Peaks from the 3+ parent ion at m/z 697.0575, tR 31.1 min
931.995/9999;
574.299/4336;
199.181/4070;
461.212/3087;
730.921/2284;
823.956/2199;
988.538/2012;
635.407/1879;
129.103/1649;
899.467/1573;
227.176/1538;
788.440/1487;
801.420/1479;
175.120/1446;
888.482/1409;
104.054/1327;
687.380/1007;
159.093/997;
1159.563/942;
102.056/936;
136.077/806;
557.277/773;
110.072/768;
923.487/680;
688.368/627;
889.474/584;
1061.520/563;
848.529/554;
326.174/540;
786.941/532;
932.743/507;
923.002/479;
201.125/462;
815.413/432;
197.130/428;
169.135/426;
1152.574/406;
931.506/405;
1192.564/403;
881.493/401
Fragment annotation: {"y(1)": 175.120, "y(12)^2": 730.921, "y(13)^2": 788.440, "y(14)^2": 823.956, "y(15)^2": 888.482, "y(16)^2": 931.995, "y(17)^2": 988.538, "b(2)": 227.176, "y(16)-NH3^2": 923.487, "a(2)": 199.181, "int. LS": 201.125, "imm(E)": 102.056, "imm(Y)": 136.077}
Candidate peptides: {"ILSEADGLVAKIEQQYRR": "90%"}
Mods: none
Molecular formula: C91H153N27O29
Calculated monoisotopic mass: 2088.1328 Da
Intensity explained: 52%
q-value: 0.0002
Precursor neutral mass: 2088.151 Da
Probable second peptide in the scan: KMTNVPVEMEMNLLGNDR/3 at m/z 697.68, with y(4) 461.212, y(5) 574.299, y(6) 687.380, y(7) 801.420, b(8) 899.467

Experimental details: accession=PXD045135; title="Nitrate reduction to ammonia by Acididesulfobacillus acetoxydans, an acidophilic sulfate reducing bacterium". Species of origin: Acididesulfobacillus acetoxydans. Recorded for this sample: strain: DSM 29876; material: cells; medium: anoxic basal medium with glycerol and yeast extract; time: mid-exponential phase; treatment: nitrate as electron acceptor (20 mM nitrate). Digestion: trypsin. Spectra were recorded on Orbitrap Exploris 480 using HCD fragmentation.